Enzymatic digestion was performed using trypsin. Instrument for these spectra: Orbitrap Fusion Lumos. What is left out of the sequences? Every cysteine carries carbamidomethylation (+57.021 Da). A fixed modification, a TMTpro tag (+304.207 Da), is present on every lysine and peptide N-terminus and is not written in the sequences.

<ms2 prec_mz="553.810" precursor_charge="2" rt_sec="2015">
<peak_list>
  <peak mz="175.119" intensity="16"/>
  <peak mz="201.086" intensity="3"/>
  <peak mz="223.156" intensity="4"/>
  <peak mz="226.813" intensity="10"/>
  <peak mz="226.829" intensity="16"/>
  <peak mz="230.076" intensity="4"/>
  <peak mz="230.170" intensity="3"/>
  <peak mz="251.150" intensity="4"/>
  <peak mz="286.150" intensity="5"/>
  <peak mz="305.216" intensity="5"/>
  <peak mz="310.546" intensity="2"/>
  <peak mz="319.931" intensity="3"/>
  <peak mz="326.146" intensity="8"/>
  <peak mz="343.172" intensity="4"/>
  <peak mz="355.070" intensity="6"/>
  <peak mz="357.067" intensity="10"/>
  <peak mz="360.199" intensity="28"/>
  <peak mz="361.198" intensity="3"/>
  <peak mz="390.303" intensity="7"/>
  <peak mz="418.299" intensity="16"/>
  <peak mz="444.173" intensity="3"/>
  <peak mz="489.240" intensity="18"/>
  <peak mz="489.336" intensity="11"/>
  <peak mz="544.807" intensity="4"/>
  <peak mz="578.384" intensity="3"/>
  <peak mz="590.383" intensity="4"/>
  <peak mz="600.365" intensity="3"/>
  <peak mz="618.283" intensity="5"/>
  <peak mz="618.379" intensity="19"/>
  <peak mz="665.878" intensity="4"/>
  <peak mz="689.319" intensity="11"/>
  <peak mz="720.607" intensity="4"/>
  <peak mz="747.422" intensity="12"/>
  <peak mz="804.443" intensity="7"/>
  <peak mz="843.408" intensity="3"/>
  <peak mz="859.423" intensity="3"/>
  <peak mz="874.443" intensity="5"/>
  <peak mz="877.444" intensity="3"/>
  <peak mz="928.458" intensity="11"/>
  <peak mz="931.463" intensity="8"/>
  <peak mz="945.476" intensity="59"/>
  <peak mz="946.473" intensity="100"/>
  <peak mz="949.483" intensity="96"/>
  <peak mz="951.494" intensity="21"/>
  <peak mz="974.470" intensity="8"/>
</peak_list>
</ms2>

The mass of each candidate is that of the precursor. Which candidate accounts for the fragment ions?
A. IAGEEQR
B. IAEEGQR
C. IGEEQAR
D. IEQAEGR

Which one? B, IAEEGQR.

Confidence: highly likely
Peak identities:
y3	360.199
b3	618.379
y4	489.240
y1	175.119
b1	418.299
b4	747.422
y6	689.319
b2	489.336
a1	390.303
b5	804.443
y5	618.283
tag ion	305.216
y2-NH3	286.150
a3	590.383
precursor-H2O 2+	544.807
y3-NH3	343.172
internal-EEGQ	444.173
b3-H2O	600.365